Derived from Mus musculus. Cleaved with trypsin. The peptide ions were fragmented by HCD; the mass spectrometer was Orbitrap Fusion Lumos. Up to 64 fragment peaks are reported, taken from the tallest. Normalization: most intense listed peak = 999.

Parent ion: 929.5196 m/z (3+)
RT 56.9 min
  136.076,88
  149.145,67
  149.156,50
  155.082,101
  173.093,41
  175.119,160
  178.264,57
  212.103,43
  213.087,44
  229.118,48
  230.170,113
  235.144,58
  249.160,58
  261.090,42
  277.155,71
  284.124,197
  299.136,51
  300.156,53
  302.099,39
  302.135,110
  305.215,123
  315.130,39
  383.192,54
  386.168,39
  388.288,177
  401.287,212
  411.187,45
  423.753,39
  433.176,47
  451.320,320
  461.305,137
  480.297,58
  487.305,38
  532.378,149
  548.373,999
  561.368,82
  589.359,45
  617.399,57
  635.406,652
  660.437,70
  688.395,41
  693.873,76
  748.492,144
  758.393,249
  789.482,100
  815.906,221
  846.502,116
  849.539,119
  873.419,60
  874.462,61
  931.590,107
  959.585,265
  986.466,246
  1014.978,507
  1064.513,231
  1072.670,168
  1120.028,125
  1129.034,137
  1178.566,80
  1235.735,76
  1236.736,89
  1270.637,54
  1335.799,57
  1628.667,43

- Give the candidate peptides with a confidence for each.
  VK[TMTpro]QEGILYVDDASSQTISPK[TMTpro]
How sure: near certain

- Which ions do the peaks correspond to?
  136.076 -> Imm-Y | 249.160 -> LY-CO internal | 277.155 -> LY internal | 300.156 -> EGI internal | 302.099 -> DDA internal | 305.215 -> whole tag | 315.130 -> QEG internal | 423.753 -> b5^2 | 451.320 -> y1 | 480.297 -> b6^2 | 532.378 -> b2 | 548.373 -> y2 | 561.368 -> K[TMTpro]Q internal | 617.399 -> y3-H2O | 635.406 -> y3 | 660.437 -> b3 | 748.492 -> y4 | 789.482 -> b4 | 846.502 -> b5 | 849.539 -> y5 | 931.590 -> a6 | 959.585 -> b6 | 1072.670 -> b7 | 1235.735 -> b8 | 1236.736 -> b8 M+1

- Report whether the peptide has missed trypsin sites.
  n = 1; after K2.

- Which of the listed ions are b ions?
  b2, b3, b4, b5, b6, b7 and b8.

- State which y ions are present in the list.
  y1, y2, y3, y4 and y5.